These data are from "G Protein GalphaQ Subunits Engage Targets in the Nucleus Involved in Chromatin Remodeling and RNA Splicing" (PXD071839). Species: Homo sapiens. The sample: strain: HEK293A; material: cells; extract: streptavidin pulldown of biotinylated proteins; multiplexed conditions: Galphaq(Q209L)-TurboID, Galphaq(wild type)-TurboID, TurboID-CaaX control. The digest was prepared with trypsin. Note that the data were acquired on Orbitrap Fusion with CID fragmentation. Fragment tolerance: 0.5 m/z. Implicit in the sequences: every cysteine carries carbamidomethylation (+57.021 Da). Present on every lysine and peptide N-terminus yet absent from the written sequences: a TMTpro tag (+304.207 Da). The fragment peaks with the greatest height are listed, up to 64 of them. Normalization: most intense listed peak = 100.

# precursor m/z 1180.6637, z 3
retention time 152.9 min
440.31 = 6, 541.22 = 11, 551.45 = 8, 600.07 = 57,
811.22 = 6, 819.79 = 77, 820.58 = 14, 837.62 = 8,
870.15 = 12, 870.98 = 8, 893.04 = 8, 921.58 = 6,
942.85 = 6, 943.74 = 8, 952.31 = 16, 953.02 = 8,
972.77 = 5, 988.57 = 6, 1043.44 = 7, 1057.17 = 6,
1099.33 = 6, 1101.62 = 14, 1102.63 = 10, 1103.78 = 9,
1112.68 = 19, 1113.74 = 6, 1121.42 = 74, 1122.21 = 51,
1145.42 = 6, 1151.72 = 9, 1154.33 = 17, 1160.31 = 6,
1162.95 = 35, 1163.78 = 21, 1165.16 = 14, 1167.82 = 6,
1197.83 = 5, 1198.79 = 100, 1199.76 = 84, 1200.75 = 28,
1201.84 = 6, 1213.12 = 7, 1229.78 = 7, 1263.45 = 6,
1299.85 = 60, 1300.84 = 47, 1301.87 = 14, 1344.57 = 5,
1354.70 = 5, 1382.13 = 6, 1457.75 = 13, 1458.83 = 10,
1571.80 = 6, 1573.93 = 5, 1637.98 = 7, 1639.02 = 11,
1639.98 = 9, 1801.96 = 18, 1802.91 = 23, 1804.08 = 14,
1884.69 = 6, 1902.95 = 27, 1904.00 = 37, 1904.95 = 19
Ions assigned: y8 = 1198.79 | y8++ = 600.07 | y9 = 1299.85 | y12 = 1637.98 | y12++ = 819.79 | y13++ = 870.15 | b7 = 988.57 | b9 = 1229.78 | b10 = 1344.57 | b11 = 1457.75 | b12 = 1571.80 | b14 = 1801.96 | b15 = 1902.95 | b15++ = 952.31 | b18++ = 1121.42 | b19-H2O++ = 1162.95 | b8 or y7 = 1101.62 | y8 M+1 = 1199.76 | y9 M+1 = 1300.84 | b11 M+1 = 1458.83 | b14 M+1 = 1802.91 | b15 M+1 = 1904.00
Peptide: DGLLGDILQDLNTETPQITPPPVMILK (0.90)
Mods: only the fixed ones
Elemental formula: C147[13C]14H269N33[15N]4O48S
Precursor mass error: -3.5 ppm
Share of listed intensity explained: 63%
Protein: DNA polymerase alpha catalytic subunit (POLA1, P09884)
Taxon: Homo sapiens